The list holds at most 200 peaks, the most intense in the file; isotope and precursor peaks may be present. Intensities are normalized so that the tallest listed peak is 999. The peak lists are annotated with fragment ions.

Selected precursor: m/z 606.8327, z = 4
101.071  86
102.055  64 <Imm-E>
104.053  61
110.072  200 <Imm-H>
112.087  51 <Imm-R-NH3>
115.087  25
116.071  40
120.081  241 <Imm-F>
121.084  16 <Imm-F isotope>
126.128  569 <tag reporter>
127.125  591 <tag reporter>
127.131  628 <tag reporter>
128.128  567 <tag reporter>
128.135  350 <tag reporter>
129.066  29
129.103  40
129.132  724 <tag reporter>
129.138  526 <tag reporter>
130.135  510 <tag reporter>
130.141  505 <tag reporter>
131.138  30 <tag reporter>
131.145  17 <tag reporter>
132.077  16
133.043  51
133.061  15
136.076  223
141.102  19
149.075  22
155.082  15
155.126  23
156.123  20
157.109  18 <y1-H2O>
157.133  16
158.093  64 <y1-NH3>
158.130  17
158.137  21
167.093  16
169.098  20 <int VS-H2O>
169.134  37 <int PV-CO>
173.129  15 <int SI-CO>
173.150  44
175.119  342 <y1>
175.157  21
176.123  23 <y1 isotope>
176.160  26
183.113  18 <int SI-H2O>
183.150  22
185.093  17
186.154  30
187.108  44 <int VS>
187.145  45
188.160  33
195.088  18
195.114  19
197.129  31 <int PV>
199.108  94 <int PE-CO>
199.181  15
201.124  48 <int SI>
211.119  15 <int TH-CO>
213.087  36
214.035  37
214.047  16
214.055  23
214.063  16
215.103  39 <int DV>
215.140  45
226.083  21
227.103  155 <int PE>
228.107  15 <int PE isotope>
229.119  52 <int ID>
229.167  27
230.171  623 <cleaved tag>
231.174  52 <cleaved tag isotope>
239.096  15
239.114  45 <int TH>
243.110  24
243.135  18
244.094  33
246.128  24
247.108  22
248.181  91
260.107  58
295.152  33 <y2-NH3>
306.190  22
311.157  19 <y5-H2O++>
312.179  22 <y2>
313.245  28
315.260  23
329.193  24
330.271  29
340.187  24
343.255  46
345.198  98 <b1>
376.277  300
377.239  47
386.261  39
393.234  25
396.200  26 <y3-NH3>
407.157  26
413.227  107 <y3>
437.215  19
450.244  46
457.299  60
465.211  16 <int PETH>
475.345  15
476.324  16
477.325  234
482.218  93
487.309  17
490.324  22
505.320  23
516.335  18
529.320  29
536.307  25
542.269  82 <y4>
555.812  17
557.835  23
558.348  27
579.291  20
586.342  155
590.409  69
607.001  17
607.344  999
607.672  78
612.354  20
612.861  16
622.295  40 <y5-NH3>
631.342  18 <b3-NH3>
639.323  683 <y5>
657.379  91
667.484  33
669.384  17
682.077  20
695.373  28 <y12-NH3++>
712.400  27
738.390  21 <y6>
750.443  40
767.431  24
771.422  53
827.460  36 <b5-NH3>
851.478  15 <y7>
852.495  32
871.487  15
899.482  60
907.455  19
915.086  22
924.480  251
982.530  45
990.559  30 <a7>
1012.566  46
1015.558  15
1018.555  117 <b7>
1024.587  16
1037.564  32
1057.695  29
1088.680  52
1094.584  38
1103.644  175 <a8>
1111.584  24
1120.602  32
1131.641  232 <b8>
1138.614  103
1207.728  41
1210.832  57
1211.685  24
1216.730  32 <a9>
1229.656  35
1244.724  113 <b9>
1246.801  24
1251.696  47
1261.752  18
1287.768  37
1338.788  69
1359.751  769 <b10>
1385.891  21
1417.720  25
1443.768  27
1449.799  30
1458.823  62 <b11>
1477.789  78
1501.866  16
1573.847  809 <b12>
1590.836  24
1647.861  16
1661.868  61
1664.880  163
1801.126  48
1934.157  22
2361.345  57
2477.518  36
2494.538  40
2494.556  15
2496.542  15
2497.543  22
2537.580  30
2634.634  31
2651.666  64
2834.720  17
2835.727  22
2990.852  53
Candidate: [TMT6plex]-DFRPVSSIIDVDLVPETHR
Probability correct: 99%
Precursor error: +0.2 ppm
Share of listed intensity explained: 62%
Bond coverage: 13 of 18
From protein: Partitioning defective 6 homolog gamma (PARD6G, Q9BYG4)
Location: 139-157
Protein's organism: Homo sapiens
Measured neutral mass: 2423.302 Da
Order not shown by the fragments: F2-S7

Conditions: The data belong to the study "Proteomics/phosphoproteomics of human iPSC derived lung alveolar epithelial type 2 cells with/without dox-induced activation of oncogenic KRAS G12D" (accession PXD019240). Organism(s): Homo sapiens. Recorded for this sample: strain: iPSC line with NKX2-1 GFP and SFTPC tdTomato reporters; material: iPSC-derived alveolar epithelial type 2 cells; genotype: doxycycline-inducible KRAS G12D in AAVS1; extract: whole proteome; tmt mix: doxycycline vs vehicle. Protease: trypsin. These spectra were measured on Q Exactive HF-X. Fragment peaks have been charge-reduced to 1+ wherever their charge could be determined.